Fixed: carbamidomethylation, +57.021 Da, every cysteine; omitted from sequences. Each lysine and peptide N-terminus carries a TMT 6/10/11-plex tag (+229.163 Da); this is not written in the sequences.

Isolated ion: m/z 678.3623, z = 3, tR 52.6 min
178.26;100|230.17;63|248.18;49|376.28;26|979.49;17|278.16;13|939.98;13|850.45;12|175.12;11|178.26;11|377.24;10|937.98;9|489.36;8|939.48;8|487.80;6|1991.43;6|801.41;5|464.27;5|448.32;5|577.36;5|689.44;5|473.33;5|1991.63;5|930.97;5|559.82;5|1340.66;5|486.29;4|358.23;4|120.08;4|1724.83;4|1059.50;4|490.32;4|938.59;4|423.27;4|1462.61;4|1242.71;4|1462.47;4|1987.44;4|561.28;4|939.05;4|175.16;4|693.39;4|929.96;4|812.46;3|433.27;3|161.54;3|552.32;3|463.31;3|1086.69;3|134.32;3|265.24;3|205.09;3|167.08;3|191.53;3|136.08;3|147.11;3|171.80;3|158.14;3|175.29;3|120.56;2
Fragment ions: 376.28 y1 +K, 489.36 y2 +L, 689.44 y4 +EA, 423.27 y5++ +R, 487.80 y6++ +E, 552.32 y7++ +E, 358.23 b1 +Q, 486.29 b2 +Q, 801.41 b4 +WE, 1059.50 b6 +EE, 230.17 cleaved tag
Sequences that fit:
1. QQWEEEEREALK	good
Molecular formula: C83[13C]8H143N21[15N]2O29
Calculated mass: 2032.0631 Da
Share of listed intensity explained: 25%
Bond coverage: 9 of 11
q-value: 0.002
Source protein: Coiled-coil domain containing 174 (Ccdc174, G3GS20)
Residues: 216-227
Species: Cricetulus griseus
Order not shown by the fragments: W3-E4, E9-A10

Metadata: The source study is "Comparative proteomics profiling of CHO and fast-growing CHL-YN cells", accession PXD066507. This sample is of Cricetulus griseus origin. The sample: tmt channels: CHO-K1-IgG cells, CHL-YN-IgG cells, lung tissue (triplicates); fraction: 23. The peptides result from digestion with trypsin. How were the spectra acquired? On Orbitrap Fusion Lumos, using HCD.